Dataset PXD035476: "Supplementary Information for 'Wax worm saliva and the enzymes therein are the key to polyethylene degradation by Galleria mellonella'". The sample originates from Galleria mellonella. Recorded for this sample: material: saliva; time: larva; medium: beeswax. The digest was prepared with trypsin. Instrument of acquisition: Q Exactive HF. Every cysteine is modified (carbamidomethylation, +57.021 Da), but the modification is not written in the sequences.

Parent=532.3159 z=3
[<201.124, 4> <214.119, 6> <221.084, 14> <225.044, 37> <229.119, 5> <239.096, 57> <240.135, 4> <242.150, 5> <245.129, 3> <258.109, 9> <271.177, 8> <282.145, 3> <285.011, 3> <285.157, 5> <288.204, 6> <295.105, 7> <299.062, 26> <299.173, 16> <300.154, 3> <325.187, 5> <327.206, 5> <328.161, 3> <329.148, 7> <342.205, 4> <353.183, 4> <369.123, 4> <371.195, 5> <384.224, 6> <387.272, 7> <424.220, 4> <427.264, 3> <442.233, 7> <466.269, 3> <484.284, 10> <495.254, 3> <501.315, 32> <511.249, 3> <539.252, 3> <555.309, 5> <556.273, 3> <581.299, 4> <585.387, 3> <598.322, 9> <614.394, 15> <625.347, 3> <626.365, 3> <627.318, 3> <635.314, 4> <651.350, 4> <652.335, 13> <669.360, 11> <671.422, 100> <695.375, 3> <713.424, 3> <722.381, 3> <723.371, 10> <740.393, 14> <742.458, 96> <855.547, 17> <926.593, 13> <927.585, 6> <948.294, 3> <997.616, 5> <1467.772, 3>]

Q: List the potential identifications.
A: NALLDAAAIAGLNVLR
Conf.: secure, 99%

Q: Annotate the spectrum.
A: 288.204: y2; 387.272: y3; 501.315: y4; 614.394: y5; 671.422: y6; 742.458: y7; 855.547: y8; 926.593: y9; 997.616: y10; 299.173: b3; 598.322: b6; 669.360: b7; 740.393: b8; 484.284: y4-17; 282.145: b3-17; 581.299: b6-17; 651.350: b7-18; 652.335: b7-17; 722.381: b8-18; 723.371: b8-17; 271.177: a3; 201.124: internal LD-28; 214.119: internal NV; 229.119: internal LD; 242.150: internal IAG; 258.109: internal DAA; 285.157: internal GLN; 300.154: internal LDA; 327.206: internal LNV; 329.148: internal DAAA; 342.205: internal LLD; 371.195: internal LDAA; 384.224: internal GLNV

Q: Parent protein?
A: 97 kDa heat shock protein isoform X1 (LOC113523289, A0A6J3BTL3), residues 157 to 172.

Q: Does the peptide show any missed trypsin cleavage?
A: No missed sites.